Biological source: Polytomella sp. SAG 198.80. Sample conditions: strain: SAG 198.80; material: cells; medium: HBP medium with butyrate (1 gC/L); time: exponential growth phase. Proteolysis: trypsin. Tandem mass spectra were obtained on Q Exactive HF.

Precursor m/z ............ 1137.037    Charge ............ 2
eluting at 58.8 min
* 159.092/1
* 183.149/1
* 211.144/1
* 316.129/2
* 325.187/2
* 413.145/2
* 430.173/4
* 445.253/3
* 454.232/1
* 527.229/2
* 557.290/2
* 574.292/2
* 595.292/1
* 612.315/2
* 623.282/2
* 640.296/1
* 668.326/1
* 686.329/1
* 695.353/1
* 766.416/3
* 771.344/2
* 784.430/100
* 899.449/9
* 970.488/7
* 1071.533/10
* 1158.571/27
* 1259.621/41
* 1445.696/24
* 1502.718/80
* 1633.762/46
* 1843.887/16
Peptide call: WENPLMGWTSTADPLENVGR
Match confidence: 99%
Modified residues: none | Matched intensity: 97% | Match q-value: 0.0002 | From protein: NADH dehydrogenase [ubiquinone] iron-sulfur protein 4, mitochondrial (PPAR00522_LOCUS16427, A0A7S0VGQ2) | Observed mass: 2272.059 Da | Residues the ladder does not order: W1-E2, P14-L15, N17-R20
Annotated peaks: y4 at 445.253 | y5 at 574.292 | y7 at 784.430 | y8 at 899.449 | y9 at 970.488 | y10 at 1071.533 | y11 at 1158.571 | y12 at 1259.621 | y13 at 1445.696 | y14 at 1502.718 | y15 at 1633.762 | y17 at 1843.887 | b2 at 316.129 | b3 at 430.173 | b4 at 527.229 | b6 at 771.344 | y7-H2O at 766.416 | b3-NH3 at 413.145 | b5-NH3 at 623.282 | int. PL-CO at 183.149 | int. PL at 211.144 | int. NPL at 325.187 | int. PLMGWT at 686.329 | Imm-W at 159.092